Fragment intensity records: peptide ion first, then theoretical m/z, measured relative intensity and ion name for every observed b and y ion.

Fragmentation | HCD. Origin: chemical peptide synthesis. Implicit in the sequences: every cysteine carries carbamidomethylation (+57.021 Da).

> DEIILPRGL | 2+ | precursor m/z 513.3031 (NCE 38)
132.102;80 <y1>
245.077;830 <b2>
345.224;40 <y3>
358.161;180 <b3>
442.277;580 <y4>
471.245;20 <b4>
555.361;730 <y5>
668.445;1000 <y6>
781.529;280 <y7>

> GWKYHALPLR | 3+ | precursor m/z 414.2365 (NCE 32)
175.119;390 <y1>
193.132;100 <y3²⁺>
244.108;170 <b2>
288.203;70 <y2>
336.666;200 <b5²⁺>
353.722;490 <y6²⁺>
372.185;140 <b6²⁺>
385.256;1000 <y3>
428.727;20 <b7²⁺>
435.253;100 <y7²⁺>
498.340;350 <y4>
499.301;210 <y8²⁺>
535.266;40 <b4>
569.377;630 <y5>
672.325;70 <b5>
706.436;240 <y6>
743.362;70 <b6>
869.499;110 <y7>

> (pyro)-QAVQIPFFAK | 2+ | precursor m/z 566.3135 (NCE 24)
147.113;70 <y1>
218.150;30 <y2>
282.145;170 <b3>
305.173;30 <y5²⁺>
410.203;510 <b4>
425.745;60 <y7²⁺>
475.279;50 <y8²⁺>
523.287;220 <b5>
609.340;1000 <y5>
722.424;230 <y6>
767.409;40 <b7>
850.482;100 <y7>
914.477;50 <b8>

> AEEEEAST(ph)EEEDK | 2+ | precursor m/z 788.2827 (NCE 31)
147.113;60 <y1>
201.087;1000 <b2>
262.140;180 <y2>
330.130;400 <b3>
391.182;120 <y3>
459.172;180 <b4>
520.225;220 <y4>
588.215;120 <b5>
649.268;200 <y5>
659.252;70 <b6>
917.314;240 <y7>
988.351;450 <y8>
1117.393;180 <y9>
1246.436;120 <y10>
1375.479;90 <y11>